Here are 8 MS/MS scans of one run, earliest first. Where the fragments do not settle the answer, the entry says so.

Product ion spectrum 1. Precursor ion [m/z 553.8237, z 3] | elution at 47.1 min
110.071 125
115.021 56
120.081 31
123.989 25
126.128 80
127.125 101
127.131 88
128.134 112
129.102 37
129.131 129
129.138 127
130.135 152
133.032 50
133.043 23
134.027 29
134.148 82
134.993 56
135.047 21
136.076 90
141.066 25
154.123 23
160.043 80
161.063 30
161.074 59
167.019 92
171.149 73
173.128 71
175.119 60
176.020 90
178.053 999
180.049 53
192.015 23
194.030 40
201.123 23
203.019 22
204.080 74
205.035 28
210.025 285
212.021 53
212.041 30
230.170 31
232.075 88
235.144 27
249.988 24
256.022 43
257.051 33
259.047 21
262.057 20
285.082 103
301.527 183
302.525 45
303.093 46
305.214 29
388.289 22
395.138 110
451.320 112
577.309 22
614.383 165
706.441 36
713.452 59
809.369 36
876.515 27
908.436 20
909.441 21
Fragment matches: -
Putative peptide: unassigned
Precursor neutral mass: 1658.449 Da

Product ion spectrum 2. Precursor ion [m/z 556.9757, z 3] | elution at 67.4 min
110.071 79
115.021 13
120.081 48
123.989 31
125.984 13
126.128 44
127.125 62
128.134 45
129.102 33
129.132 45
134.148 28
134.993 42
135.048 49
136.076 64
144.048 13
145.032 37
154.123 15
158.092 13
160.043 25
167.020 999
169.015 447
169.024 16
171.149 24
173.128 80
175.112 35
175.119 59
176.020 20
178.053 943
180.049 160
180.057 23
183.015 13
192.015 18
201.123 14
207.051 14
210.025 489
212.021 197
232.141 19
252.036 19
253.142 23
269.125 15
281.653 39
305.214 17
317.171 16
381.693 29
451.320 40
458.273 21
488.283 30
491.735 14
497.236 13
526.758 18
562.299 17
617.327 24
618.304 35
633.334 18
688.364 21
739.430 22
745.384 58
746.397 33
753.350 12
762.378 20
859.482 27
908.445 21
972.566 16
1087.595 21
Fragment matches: 175.119 is y1 +R, 458.273 is y4 +PVS, 618.304 is y5 +C(cam), 746.397 is y6 +K, 859.482 is y7 +L, 972.566 is y8 +I, 1087.595 is y9 +D, 201.123 is b2 +TV, 158.092 is y1-NH3, 173.128 is a2
Putative peptide: TVPNGLDILKC(cam)PVSR [high]
Error: +1.4 ppm
Intensity explained: 6%
Backbone bonds with an ion: 8 of 14
Precursor neutral mass: 1667.905 Da
Order taken from the database: T1-V2, P3-L6, P12-S14

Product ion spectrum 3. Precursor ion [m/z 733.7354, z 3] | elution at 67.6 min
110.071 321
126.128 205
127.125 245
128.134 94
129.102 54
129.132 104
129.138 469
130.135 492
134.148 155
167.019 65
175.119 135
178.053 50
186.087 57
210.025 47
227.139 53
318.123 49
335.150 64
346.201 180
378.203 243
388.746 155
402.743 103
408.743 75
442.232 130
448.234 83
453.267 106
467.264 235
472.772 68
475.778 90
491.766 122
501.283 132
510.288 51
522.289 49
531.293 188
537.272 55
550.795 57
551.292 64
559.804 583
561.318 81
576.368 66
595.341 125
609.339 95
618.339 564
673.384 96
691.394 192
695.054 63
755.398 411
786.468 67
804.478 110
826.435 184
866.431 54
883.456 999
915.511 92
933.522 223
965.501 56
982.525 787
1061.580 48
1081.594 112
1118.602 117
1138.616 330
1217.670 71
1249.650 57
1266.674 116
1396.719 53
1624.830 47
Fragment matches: -
Putative peptide: unknown
Precursor neutral mass: 2198.184 Da

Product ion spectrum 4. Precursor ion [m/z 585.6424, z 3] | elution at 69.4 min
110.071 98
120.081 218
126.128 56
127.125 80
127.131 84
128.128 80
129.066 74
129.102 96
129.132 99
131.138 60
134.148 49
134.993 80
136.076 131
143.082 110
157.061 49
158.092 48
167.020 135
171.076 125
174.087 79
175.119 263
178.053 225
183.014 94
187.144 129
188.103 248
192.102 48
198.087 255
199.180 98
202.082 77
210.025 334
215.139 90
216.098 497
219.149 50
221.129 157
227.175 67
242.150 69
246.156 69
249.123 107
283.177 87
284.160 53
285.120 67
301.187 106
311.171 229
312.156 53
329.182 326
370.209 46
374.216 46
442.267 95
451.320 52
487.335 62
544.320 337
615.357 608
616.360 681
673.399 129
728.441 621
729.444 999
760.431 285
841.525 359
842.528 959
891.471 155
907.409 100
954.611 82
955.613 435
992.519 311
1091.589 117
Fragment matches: 175.119 is y1 +R, 246.156 is y2 +A, 487.335 is y4 +LK, 673.399 is y6 +GE, 760.431 is y7 +S, 891.471 is y8 +M, 992.519 is y9 +T, 1091.589 is y10 +V, 202.082 is b2 +NS, 158.092 is y1-NH3, 285.120 is b3-H2O, 174.087 is a2, 120.081 is immonium F
Putative peptide: NSTLTFVTMSGELKAR [very high]
Error: +1.2 ppm
Intensity explained: 16%
Backbone bonds with an ion: 9 of 15
Precursor neutral mass: 1753.905 Da
Order taken from the database: N1-S2, T3-F6, G11-E12, L13-K14

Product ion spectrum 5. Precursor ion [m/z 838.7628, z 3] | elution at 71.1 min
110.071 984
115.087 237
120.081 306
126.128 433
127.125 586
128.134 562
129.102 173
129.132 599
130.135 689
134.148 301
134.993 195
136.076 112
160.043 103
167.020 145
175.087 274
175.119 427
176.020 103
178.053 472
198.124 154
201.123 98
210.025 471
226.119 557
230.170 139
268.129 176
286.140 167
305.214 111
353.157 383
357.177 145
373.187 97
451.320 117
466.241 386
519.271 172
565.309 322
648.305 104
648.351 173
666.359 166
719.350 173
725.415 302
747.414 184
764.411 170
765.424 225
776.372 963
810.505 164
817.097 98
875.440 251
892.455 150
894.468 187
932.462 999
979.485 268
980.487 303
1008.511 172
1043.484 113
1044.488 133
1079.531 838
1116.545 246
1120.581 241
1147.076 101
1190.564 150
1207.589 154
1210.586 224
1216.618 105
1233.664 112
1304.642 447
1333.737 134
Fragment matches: -
Putative peptide: unknown
Precursor neutral mass: 2513.267 Da

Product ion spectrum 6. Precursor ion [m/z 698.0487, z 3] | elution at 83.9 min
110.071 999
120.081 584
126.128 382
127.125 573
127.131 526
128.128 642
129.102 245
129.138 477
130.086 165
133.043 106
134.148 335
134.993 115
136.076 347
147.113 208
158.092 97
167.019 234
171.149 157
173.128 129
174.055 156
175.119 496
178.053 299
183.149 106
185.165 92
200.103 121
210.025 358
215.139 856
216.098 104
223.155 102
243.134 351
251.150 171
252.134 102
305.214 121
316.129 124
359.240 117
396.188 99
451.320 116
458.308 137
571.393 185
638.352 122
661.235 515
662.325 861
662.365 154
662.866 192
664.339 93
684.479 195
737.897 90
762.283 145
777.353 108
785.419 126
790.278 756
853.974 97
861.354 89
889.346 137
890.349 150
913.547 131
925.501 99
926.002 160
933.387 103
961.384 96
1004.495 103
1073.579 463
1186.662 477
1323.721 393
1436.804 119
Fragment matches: 175.119 is y1 +R, 359.240 is y3 +LA, 458.308 is y4 +V, 571.393 is y5 +L, 684.479 is y6 +I, 913.547 is y8 +ND, 1073.579 is y9 +C(cam), 1186.662 is y10 +L, 1323.721 is y11 +H, 662.365 is y11²⁺, 1436.804 is y12 +L, 925.501 is y17²⁺, 243.134 is b2 +LE, 158.092 is y1-NH3, 215.139 is a2, 110.071 is immonium H, 133.043 is immonium C(cam), 662.866 is y11²⁺ iso1, 926.002 is y17²⁺ iso1
Putative peptide: LESGPATLHLC(cam)NDILVLAR [very high]
Error: +4.6 ppm
Intensity explained: 35%
Backbone bonds with an ion: 11 of 18
Precursor neutral mass: 2091.124 Da
Order taken from the database: L1-E2, S3-T7, N12-D13, L17-A18

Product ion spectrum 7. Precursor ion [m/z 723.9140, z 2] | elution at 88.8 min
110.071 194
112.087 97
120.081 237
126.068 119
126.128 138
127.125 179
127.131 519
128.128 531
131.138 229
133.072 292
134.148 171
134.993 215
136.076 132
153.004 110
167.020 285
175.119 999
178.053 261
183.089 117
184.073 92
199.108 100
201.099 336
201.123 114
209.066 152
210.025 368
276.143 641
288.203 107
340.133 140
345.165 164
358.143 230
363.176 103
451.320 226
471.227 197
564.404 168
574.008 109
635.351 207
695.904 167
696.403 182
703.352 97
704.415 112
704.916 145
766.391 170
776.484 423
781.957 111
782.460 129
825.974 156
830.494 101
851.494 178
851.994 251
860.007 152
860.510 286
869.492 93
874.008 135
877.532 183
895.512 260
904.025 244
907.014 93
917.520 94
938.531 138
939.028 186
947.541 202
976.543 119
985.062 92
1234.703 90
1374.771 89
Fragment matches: -
Putative peptide: unassigned
Precursor neutral mass: 1445.813 Da

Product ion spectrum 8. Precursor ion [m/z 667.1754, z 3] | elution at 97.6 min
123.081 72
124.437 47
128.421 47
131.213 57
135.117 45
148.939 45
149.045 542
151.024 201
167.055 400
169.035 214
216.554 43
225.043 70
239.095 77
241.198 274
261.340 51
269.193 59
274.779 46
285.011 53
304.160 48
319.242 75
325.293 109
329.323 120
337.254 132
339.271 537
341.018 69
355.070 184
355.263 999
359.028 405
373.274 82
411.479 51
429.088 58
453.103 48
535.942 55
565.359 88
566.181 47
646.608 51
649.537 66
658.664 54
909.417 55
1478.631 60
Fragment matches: -
Putative peptide: unassigned
Precursor neutral mass: 1998.504 Da

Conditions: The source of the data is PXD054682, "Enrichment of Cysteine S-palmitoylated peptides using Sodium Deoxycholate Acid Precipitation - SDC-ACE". Organisms in this study: Acyrthosiphon pisum and Mus musculus. The study introduces SDC-ACE, an enrichment method for S-palmitoylated peptides based on their co-precipitation with sodium deoxycholate under acidic conditions. It is applied to mouse brain, to six mouse tissues compared by TMTpro labelling, and to brains of diabetic db/db mice versus wild type. The sample: material: tissue membrane protein fraction (pooled TMT mix of six tissues); tmt channels: kidney, heart, brain, liver, brown adipose tissue, white adipose tissue (2 replicates each), tissue mixture; extract: SDC-ACE enriched de-palmitoylated peptides; method: TMTpro labelling, high pH RP fractionation, Orbitrap Exploris 480, HCD; fraction: high pH fraction 01. enzyme=trypsin. Fragment ions were generated by HCD.